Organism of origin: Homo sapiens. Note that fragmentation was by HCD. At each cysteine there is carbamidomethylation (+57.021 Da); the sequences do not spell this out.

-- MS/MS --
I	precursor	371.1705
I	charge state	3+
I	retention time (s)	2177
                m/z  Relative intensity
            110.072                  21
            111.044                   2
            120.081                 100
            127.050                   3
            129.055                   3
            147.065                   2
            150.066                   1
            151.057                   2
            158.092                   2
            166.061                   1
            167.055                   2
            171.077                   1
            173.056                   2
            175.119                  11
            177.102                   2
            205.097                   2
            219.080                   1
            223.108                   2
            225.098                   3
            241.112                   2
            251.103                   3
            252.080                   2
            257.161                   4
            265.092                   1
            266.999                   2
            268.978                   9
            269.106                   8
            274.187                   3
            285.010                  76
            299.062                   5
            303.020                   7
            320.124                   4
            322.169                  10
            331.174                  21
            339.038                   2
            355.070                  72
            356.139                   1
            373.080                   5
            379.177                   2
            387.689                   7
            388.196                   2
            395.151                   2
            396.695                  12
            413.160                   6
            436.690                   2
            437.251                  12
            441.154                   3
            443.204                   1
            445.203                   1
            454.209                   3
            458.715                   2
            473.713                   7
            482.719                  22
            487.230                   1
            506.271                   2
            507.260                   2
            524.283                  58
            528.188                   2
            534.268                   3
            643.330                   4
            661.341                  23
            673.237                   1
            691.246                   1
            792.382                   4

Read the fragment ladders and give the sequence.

The precursor, m/z 371.1705 with charge state 3+, has neutral mass 1110.490 Da.

Start at 19.018 (water plus a proton) and follow the y series from the C-terminus:
y1 175.119: +156.101 = R
y2 274.187: +99.068 = V
y3 437.251: +163.064 = Y
y4 524.283: +87.032 = S
y5 661.341: +137.058 = H
y6 792.382: +131.041 = M
Beyond the last y ion, up to the whole peptide (MH+): 319.11 = a gap, left open

b ladder, read from the N-terminal end, beginning with a proton (1.007):
b2 205.097: +204.090 = possibly F + G (order not shown)
b3 320.124: +115.027 = D

The steps fix <gap 204.090>DMHSYVR, where a mass stands for residues that they leave open.

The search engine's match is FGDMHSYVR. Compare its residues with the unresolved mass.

204.090: FG, 204.090 by calculation
The whole peptide comes to 1110.492 Da, against 1110.490 measured.

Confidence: 99%
Fragment annotation:
ion	m/z
imm(F)	120.081
y4	524.283
y5	661.341
y8(2+)	482.719
imm(H)	110.072
y5(2+)	331.174
y6(2+)	396.695
y3	437.251
y1	175.119
y5-H2O(2+)	322.169
int MH	269.106
y6-H2O(2+)	387.689
y8-H2O(2+)	473.713
y5-H2O	643.330
y2-NH3	257.161
y6	792.382
b3	320.124
y2	274.187
int GDMH	441.154
y7(2+)	454.209
int SY	251.103
int HS	225.098
y4-H2O	506.271
y1-NH3	158.092
int MH-CO	241.112
a2	177.102
int SY-CO	223.108
b2	205.097
y4-NH3	507.260
int GD	173.056
int MHS	356.139
y7-H2O(2+)	445.203
int HSYV	487.230